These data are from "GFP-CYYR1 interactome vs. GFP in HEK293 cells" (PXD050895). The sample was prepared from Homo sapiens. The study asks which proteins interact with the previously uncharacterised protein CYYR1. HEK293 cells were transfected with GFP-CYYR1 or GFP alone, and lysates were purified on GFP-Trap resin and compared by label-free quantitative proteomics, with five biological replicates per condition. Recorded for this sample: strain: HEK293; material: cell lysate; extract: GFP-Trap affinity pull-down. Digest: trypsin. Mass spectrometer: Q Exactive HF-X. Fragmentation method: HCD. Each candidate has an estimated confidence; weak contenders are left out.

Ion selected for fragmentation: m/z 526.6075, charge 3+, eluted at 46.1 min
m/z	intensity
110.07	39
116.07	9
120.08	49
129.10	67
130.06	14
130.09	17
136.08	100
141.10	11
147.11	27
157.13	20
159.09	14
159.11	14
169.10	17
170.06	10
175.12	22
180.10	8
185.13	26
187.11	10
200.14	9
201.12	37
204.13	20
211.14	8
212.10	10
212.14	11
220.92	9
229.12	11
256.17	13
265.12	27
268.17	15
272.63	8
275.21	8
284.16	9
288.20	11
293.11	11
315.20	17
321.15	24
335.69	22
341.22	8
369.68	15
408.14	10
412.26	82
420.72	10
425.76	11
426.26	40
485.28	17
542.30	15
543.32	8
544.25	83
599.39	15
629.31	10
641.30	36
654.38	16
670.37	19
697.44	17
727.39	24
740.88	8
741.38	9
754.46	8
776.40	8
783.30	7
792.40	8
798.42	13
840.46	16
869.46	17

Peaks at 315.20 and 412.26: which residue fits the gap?
The difference is 97.06, which corresponds to proline (P), residue mass 97.05.

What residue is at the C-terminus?
Lysine (K)

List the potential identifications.
QRGSDPPWELPPAK [99%]

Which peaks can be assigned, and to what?
129.10 -> y1-H2O; 130.09 -> y1-NH3; 147.11 -> y1; 159.09 -> immonium W; 200.14 -> y2-H2O; 201.12 -> y2-NH3; 272.63 -> b5^2; 315.20 -> y3; 321.15 -> b6^2; 369.68 -> b7^2; 412.26 -> y4; 544.25 -> b5; 641.30 -> b6; 654.38 -> y6; 840.46 -> y7